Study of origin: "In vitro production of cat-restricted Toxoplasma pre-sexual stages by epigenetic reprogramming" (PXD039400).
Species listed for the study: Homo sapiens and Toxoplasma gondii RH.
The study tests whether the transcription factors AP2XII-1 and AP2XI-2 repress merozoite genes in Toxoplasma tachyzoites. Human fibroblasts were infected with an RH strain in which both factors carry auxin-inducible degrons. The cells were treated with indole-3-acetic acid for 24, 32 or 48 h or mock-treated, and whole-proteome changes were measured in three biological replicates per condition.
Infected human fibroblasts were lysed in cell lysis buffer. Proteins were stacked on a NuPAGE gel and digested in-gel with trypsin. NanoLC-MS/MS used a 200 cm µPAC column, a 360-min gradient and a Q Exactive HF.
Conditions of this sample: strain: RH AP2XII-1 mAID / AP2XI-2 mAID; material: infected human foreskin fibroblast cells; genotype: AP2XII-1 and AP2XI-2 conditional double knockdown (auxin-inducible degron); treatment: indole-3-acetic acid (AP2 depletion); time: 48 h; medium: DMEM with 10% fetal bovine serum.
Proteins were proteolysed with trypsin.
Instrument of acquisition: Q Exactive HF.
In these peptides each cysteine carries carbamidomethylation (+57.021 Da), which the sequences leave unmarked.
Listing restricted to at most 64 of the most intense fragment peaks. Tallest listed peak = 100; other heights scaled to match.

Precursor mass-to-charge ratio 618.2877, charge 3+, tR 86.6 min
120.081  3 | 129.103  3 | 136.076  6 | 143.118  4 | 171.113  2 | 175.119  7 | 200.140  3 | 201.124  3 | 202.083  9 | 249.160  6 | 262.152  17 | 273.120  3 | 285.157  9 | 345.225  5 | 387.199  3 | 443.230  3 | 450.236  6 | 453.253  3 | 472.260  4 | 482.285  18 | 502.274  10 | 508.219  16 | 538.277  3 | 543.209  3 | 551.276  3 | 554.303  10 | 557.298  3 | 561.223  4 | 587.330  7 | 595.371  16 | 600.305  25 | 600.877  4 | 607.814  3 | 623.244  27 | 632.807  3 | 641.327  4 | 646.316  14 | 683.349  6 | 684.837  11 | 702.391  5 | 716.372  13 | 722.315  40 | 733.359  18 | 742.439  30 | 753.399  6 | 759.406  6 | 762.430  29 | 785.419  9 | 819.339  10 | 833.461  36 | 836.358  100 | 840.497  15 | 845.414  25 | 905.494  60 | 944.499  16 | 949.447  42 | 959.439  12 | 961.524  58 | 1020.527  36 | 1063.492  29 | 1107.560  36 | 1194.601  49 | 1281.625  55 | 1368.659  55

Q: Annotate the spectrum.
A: {"175.119": "y1 +R", "345.225": "y3 +VA", "482.285": "y4 +H", "595.371": "y5 +L", "742.439": "y6 +F", "905.494": "y7 +Y", "453.253": "y7^2", "1020.527": "y8 +D", "1107.560": "y9 +S", "1194.601": "y10 +S", "1281.625": "y11 +S", "1368.659": "y12 +S", "684.837": "y12^2", "733.359": "y13^2 +P", "202.083": "b2 +SN", "273.120": "b3 +A", "632.807": "y11-NH3^2", "120.081": "F immonium", "136.076": "Y immonium"}

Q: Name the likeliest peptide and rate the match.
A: SNADPSSSSDYFLHVAR 0.99

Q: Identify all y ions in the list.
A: y1, y3, y4, y5, y6, y7, y8, y9, y10, y11, y12 and y13.

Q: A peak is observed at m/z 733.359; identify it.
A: The peak at m/z 733.359 is the ion y13^2, which here means the last 13 residues (PSSSSDYFLHVAR), charge 2+.

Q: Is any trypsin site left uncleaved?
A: Zero missed sites.